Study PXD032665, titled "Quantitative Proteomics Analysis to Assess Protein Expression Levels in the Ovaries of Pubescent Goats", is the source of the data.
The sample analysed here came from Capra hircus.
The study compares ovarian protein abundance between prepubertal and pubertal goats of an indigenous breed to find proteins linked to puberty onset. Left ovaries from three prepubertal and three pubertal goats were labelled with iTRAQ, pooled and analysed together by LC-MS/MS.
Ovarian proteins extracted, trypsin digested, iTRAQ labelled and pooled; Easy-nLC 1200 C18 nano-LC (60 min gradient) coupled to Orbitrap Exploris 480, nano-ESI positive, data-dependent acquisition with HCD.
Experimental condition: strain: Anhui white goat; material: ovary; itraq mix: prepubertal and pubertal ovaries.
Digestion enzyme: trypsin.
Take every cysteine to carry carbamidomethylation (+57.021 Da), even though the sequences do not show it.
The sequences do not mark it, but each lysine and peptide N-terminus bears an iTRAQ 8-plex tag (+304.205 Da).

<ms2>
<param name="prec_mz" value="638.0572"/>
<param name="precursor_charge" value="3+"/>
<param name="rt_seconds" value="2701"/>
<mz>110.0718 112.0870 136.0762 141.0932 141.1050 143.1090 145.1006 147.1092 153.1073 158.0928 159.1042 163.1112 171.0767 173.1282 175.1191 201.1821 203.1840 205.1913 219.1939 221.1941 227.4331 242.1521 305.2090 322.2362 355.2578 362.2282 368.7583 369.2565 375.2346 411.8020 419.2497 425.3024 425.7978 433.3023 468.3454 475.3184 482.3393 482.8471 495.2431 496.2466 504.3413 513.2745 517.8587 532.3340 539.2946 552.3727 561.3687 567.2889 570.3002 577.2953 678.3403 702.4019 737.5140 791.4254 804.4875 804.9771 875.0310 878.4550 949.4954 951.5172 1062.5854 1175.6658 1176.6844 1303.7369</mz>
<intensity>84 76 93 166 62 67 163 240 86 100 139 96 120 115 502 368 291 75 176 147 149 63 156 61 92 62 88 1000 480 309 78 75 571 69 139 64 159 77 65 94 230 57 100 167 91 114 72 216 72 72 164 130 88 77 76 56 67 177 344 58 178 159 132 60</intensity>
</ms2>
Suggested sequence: KLIASLTSDSLR
Estimated probability: 0.99
Formula: C70[13C]14H150N22[15N]2O25
Calculated mass: 1911.1614 Da
Error: -6.1 ppm
Explained intensity: 45%
Cleavages seen: 9 of 11
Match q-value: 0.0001
Residues whose order the peaks leave open: S8-D9, S10-L11
Peak annotations: 112.0870: imm R-NH3, 158.0928: y1-NH3, 175.1191: y1, 369.2565: b1^2, 375.2346: y3, 425.7978: b2^2, 482.3393: b3^2, 517.8587: b4^2, 552.3727: b5-H2O^2, 561.3687: b5^2, 577.2953: y5, 678.3403: y6, 737.5140: b1, 791.4254: y7, 804.4875: b10-NH3^2, 878.4550: y8, 949.4954: y9, 1062.5854: y10, 1175.6658: y11